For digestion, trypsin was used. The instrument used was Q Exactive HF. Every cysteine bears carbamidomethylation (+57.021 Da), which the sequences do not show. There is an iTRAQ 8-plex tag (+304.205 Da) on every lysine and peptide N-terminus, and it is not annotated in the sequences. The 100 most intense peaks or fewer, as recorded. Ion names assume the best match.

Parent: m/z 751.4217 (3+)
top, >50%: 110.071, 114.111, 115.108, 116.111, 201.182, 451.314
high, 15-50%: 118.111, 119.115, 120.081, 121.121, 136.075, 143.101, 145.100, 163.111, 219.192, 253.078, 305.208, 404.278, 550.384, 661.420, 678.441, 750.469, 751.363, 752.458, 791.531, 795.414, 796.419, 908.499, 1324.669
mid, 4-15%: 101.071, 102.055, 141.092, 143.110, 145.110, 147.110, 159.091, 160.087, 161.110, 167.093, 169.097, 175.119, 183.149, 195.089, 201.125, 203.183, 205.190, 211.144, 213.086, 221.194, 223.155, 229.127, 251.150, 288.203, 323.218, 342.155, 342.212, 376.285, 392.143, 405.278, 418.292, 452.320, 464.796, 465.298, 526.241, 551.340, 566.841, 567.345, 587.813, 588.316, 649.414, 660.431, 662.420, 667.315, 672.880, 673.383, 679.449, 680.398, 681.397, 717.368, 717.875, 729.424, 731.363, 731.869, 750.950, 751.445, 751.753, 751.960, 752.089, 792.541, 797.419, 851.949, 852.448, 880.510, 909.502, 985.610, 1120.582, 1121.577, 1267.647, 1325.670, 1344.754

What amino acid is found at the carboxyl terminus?
Lysine, K.

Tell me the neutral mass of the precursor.
2251.243 Da, where the mass equals 3 times (m/z − 1.00728).

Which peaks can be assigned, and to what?
451.314,y1+ +K
550.384,y2+ +V
678.441,y3+ +Q
791.531,y4+ +I
464.796,y5++ +H
985.610,y6+ +G
566.841,y7++ +F
1344.754,y9+ +PN(deam)
672.880,y9++
729.424,y10++ +L
404.278,b1+ +V
551.340,b2+ +F
680.398,b3+ +E
795.414,b4+ +D
908.499,b5+ +L
1120.582,b7+ +PN(deam)
1267.647,b8+ +F
1324.669,b9+ +G
731.363,b10++ +H
851.949,b12++ +IQ
660.431,y3-H2O+
661.420,y3-NH3+
376.285,a1+
880.510,a5+
167.093,GH-CO internal
183.149,LP-CO internal
195.089,GH internal
211.144,LP internal
213.086,PN(deam) internal
223.155,HI-CO internal
251.150,HI internal
342.155,FGH internal
392.143,FED internal
667.315,PN(deam)FGHI internal
101.071,imm. Q
102.055,imm. E
110.071,imm. H
114.111,tag reporter
115.108,tag reporter
116.111,tag reporter
118.111,tag reporter
119.115,tag reporter
121.121,tag reporter
405.278,b1+ 13C
452.320,y1+ 13C
465.298,y5++ 13C
567.345,y7++ 13C
662.420,y3-NH3+ 13C
673.383,y9++ 13C
679.449,y3+ 13C
681.397,b3+ 13C
731.869,b10++ 13C
792.541,y4+ 13C
796.419,b4+ 13C
797.419,b4+ 13C2
852.448,b12++ 13C
909.502,b5+ 13C
1121.577,b7+ 13C
1325.670,b9+ 13C

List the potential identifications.
#1 VFEDLPN(deam)FGHIQVK (0.98)

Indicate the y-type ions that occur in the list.
y1, y2, y3, y4, y5, y6, y7, y9 and y10.

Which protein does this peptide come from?
Hemocyanin subunit L2 (C7M84_018733, A0A423SGU8), residues 1313 to 1326; it is shared, with other genes numbering 10.

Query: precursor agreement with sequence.
By calculation the m/z is 751.4227, which means an error of -1.3 ppm.